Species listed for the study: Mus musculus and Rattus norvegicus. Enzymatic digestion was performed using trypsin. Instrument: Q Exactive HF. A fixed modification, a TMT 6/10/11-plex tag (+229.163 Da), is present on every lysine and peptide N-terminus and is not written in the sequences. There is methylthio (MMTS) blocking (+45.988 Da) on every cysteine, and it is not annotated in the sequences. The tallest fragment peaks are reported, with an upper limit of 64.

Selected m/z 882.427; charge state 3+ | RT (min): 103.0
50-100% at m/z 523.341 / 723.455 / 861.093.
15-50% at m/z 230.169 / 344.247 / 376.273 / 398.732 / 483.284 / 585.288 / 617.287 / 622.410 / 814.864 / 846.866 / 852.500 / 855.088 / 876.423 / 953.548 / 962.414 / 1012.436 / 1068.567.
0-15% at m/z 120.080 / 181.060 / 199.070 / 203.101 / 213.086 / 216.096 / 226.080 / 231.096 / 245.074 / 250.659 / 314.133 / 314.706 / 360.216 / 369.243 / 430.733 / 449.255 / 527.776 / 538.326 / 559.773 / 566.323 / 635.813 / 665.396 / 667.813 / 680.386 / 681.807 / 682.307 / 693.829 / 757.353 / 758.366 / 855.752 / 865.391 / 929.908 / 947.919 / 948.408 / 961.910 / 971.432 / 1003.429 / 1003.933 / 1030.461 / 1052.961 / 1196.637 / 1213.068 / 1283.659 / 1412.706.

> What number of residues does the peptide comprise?
Its length is 18 residues.

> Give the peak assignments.
y1 +K 376.273, y2 +F 523.341, y3 +V 622.410, y4 +T 723.455, y5 +E 852.500, y6 +T 953.548, y7 +D 1068.567, y8 +Q 1196.637, y9 +S 1283.659, y10 +E 1412.706, b2++ +RN 250.659, b5++ +M(ox)VN 430.733, b7++ +EE 559.773, b8++ +D 617.287, b9++ +E 681.807, b12++ +SQD 846.866, b14++ +TE 961.910, b15++ +T 1012.436, b2-NH3 483.284, b15-H2O++ 1003.429, b16-H2O++ 1052.961, parent-CH4SO+++ 861.093, parent-H2O+++ 876.423, internal TE-CO 203.101, internal TE-H2O 213.086, internal SQ 216.096, internal TE 231.096, internal ED 245.074, Imm-F 120.080, intact tag 230.169, b9++ iso1 682.307, b15-H2O++ iso1 1003.933

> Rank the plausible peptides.
RNM(ox)VNEEDESQDTETVFK
ID confidence: secure

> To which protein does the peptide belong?
Nexilin (Nexn, Q9Z2J4, Rattus norvegicus), residues 266 to 283 (shared; other genes: 1).